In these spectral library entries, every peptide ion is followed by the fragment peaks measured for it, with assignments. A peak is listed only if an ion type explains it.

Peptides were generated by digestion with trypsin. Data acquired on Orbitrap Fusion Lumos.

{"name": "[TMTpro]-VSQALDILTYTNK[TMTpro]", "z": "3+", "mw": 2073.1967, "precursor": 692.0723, "peak_mz": [136.076,229.119,305.214,404.283,451.320,491.315,548.334,565.363,619.373,649.387,666.410,690.409,803.494,829.474,918.522,930.517,1031.607,1043.612], "intensity": [0.075,0.049,0.070,0.135,0.238,0.054,0.047,0.299,0.300,0.046,0.402,0.416,0.132,0.179,1.000,0.178,0.170,0.043], "ion": ["imm. Y","int. LD","tag ion","b1","y1","b2","y2-NH3","y2","b3","y3-NH3","y3","b4","b5","y4","b6","y5","b7","y6"]}
Posterior probability: 99%

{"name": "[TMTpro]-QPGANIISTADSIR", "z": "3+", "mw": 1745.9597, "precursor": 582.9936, "peak_mz": [175.118,201.123,340.161,375.234,433.272,490.259,587.345,600.313,658.383,662.341,749.378,772.424,862.457], "intensity": [0.161,0.161,0.170,0.281,1.000,0.134,0.176,0.119,0.264,0.113,0.624,0.536,0.433], "ion": ["y1","int. IS","int. PGAN","y3","b1","y4","b3","y12-H2O^2","b4","y6","y7","b5","y8"]}
Posterior probability: 99%

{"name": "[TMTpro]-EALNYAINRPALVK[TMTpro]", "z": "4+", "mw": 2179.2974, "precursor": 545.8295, "peak_mz": [136.075,275.699,305.215,384.235,406.262,434.257,451.320,477.301,487.287,505.293,550.388,551.354,607.898,618.379,643.416,724.948,732.420,759.422,781.967,831.562], "intensity": [0.634,0.060,0.108,0.059,0.073,0.275,0.658,0.076,0.082,1.000,0.143,0.299,0.875,0.416,0.663,0.210,0.667,0.125,0.112,0.073], "ion": ["imm. Y","y2^2","tag ion","int. INR","a1","b1","y1","a2","b2-H2O","b2","y2","y7^2","y8^2","b3","y9^2","y10^2","b4","b11^2","y11^2","y5"]}
Posterior probability: 99%

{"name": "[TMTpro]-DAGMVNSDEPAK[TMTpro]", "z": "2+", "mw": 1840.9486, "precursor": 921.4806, "peak_mz": [305.214,420.241,451.320,463.284,491.278,548.299,619.410,651.346,679.340,730.441,748.452,750.415,778.408,863.476,892.450,912.477,950.508,979.486,1046.548,1047.532,1064.554,1076.505,1094.510,1163.619,1195.556,1223.554,1294.659,1351.681,1391.636,1422.722], "intensity": [0.136,0.459,0.500,0.076,0.223,0.210,1.000,0.146,0.472,0.265,0.436,0.062,0.361,0.139,0.211,0.152,0.185,0.101,0.041,0.033,0.281,0.046,0.618,0.185,0.083,0.596,0.045,0.087,0.106,0.190], "ion": ["tag ion","b1","y1","a2","b2","b3","y3","a4","b4","y4-H2O","y4","a5","b5","y5","b6","p-H2O^2","y6","b7","y7-H2O","y7-NH3","y7","b8-H2O","b8","y8","a9","b9","y9","y10","b11","y11"]}
Posterior probability: 99%

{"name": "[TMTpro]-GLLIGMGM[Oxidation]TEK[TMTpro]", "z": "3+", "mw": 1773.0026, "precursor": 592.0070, "peak_mz": [189.069,205.064,246.090,249.090,281.679,288.101,305.214,306.112,332.204,362.236,393.125,434.232,447.326,451.320,475.320,560.409,562.353,580.363,588.404,663.400,673.495,681.410,701.488,758.509,764.448,821.469,828.448,861.555,867.461,885.466,889.550,946.572,1009.532], "intensity": [0.047,0.066,0.083,0.024,0.039,0.024,0.054,0.023,0.033,0.073,0.034,0.051,0.091,0.602,0.468,0.100,0.089,0.404,1.000,0.067,0.068,0.462,0.391,0.832,0.037,0.105,0.023,0.045,0.021,0.053,0.113,0.150,0.054], "ion": ["int. GM","int. GM[Oxidation]","int. GMG","int. M[Oxidation]T","y2-H2O^2","int. GM[Oxidation]T-H2O","tag ion","int. GM[Oxidation]T","y3-H2O^2","b1","int. GMGM[Oxidation]","y5-H2O^2","a2","y1","b2","a3","y2-H2O","y2","b3","y3-H2O","a4","y3","b4","b5","y4-CH4SO","y5-CH4SO","y4","a6","y5-H2O","y5","b6","b7","y7-CH4SO"]}
Posterior probability: 99%